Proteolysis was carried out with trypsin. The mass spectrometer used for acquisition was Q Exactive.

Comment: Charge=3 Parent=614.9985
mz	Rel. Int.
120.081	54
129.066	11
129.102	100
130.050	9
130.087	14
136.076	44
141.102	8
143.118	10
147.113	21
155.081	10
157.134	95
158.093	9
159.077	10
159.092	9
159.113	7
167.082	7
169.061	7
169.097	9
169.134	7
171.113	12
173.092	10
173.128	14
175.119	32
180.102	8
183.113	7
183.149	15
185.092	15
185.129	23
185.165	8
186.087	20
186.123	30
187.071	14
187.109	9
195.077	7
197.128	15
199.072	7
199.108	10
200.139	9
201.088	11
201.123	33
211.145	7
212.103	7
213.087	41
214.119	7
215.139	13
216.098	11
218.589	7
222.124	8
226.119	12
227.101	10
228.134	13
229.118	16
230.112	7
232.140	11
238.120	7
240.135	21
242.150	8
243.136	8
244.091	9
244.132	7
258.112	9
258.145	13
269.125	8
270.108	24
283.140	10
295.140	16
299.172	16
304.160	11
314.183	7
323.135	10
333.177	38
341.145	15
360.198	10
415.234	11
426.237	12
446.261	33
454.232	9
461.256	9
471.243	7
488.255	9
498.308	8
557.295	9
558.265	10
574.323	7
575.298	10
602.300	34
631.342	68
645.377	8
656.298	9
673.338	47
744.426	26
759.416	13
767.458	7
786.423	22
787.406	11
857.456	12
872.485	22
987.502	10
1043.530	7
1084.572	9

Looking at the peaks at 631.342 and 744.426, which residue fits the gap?
The spacing comes out at 113.084. That corresponds to leucine or isoleucine (L/I), residue mass 113.084.

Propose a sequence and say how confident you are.
1. AIGKQFNPDGAIGQIGEK	strong

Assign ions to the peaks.
120.081	imm F
129.102	y1-H2O
130.087	y1-NH3
147.113	y1
157.134	a2
185.129	b2
242.150	b3
244.091	int(DGA)
258.145	y2-H2O
270.108	int(PDG)
299.172	int(IGQ)
314.183	b6-H2O^2
333.177	y3
341.145	int(PDGA)
446.261	y4
454.232	int(PDGAI)
498.308	b5
557.295	y5-NH3
574.323	y5
631.342	y6
645.377	b6
673.338	y13^2
744.426	y7
759.416	b7
872.485	y9
1084.572	y11

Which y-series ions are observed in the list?
y1, y3, y4, y5, y6, y7, y9, y11 and y13.

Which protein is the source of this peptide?
Uncharacterized protein (AA0117_g3929, A0A4Q4NP92, Alternaria alternata), residues 58 to 75; it is shared, with other genes numbering 1.

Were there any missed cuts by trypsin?
The enzyme failed to cut after K4, giving a count of 1.

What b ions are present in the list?
b2, b3, b5, b6 and b7.